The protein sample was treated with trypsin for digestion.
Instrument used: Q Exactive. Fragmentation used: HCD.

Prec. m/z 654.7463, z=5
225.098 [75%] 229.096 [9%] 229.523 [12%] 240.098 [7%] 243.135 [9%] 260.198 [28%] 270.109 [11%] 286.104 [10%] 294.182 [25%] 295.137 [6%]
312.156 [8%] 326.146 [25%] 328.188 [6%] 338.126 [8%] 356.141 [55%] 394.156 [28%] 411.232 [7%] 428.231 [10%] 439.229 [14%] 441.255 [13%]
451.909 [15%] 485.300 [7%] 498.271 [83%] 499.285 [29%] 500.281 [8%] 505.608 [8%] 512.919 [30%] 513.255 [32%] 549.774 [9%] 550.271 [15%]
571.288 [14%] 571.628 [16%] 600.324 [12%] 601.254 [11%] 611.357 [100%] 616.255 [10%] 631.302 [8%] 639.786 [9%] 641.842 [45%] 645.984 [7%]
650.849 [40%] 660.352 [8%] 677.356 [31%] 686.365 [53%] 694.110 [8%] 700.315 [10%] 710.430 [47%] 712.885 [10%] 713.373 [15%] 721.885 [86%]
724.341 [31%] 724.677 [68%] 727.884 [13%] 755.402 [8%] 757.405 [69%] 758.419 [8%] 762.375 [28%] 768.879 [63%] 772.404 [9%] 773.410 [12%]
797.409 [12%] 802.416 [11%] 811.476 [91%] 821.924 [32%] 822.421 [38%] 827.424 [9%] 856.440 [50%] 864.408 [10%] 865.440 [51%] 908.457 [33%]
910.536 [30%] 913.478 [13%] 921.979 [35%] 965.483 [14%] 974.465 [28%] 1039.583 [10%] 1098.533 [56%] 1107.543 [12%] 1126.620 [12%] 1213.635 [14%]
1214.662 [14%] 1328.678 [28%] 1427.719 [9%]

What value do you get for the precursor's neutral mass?
Subtract 1.00728 from the m/z and multiply the result by 5: 3268.695 Da.

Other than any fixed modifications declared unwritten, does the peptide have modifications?
Modifications to report: none.

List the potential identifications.
KRTGPAATTLSDTAAAESLVDSSEVTVIGFFK
Match confidence: very high, 99%
Next best: -

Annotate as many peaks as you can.
y2 at 294.182 | int. LVD at 328.188 | y3 at 441.255 | y4 at 498.271 | b10(2+) at 499.285 | b12(2+) at 600.324 | b6 at 611.357 | b13-H2O(2+) at 641.842 | b13(2+) at 650.849 | b14-H2O(2+) at 677.356 | b14(2+) at 686.365 | y6 at 710.430 | b15-H2O(2+) at 712.885 | b15-NH3(2+) at 713.373 | b15(2+) at 721.885 | b16(2+) at 757.405 | y7 at 811.476 | b17(2+) at 821.924 | b17(2+) M+1 at 822.421 | b18-H2O(2+) at 856.440 | b18(2+) at 865.440 | y8 at 910.536 | b19-NH3(2+) at 913.478 | b19(2+) at 921.979 | y9 at 1039.583 | b23-NH3(2+) at 1107.543 | y10 at 1126.620 | y11 at 1213.635 | y12 at 1328.678 | y13 at 1427.719